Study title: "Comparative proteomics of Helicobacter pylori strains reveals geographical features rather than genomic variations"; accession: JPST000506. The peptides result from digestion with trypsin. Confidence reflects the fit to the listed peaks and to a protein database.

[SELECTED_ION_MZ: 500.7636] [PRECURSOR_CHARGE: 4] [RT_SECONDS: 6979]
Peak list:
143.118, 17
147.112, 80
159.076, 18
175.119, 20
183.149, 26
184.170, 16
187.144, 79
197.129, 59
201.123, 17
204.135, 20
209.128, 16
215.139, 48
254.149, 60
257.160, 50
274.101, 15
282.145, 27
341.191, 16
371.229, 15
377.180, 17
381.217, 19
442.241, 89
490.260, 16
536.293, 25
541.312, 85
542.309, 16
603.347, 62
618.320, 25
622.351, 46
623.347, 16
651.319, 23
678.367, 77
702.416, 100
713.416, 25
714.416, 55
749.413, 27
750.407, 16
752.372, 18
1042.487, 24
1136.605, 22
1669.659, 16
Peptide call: ERLHDTIGESLAHVTH[Carbamidomethyl]K 0.75
Assignments: 147.112 y1, 274.101 internal GES, 341.191 y2, 442.241 y3, 536.293 b4, 541.312 y4, 651.319 b5, 678.367 y5, 752.372 b6